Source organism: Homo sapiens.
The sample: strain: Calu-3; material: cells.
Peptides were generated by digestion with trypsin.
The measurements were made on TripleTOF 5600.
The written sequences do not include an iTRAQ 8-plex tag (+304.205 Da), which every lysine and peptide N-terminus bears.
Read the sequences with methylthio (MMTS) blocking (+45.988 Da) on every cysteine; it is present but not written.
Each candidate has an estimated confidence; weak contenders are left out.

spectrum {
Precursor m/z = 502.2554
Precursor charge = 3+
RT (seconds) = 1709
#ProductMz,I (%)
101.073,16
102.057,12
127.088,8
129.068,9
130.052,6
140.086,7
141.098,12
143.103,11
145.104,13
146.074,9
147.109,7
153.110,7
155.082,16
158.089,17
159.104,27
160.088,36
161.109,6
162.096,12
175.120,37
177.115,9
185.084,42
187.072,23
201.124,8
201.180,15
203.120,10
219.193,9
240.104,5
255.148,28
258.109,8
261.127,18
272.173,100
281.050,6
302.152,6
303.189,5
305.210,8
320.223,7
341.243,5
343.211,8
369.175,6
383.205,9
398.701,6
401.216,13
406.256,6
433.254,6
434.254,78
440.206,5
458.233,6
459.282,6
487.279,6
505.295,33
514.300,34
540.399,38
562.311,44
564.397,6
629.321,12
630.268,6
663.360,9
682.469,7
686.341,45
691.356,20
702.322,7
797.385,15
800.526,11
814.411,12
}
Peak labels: 175.120 y1 +R; 272.173 y2 +P; 401.216 y3 +E; 514.300 y4 +I; 629.321 y5 +D; 686.341 y6 +G; 814.411 y7 +Q; 434.254 b1 +E; 505.295 b2 +A; 562.311 b3 +G; 691.356 b4 +E; 255.148 y2-NH3; 383.205 y3-H2O; 797.385 y7-NH3; 398.701 y7-H2O^2+; 487.279 b2-H2O; 406.256 a1; 663.360 a4; 129.068 internal-AG; 187.072 internal-GE; 258.109 internal-EQ; 102.057 immonium E
Top candidate: EAGEQGDIEPR
Match probability: 99%
Modified residues: only the fixed ones; Chemical formula: C55[13C]7H101N18[15N]O24; Calculated monoisotopic mass: 1503.7472 Da; Share of listed intensity explained: 54%; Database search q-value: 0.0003; Protein: Ras GTPase-activating protein-binding protein 1 (G3BP1, Q13283); Position in protein: 321-331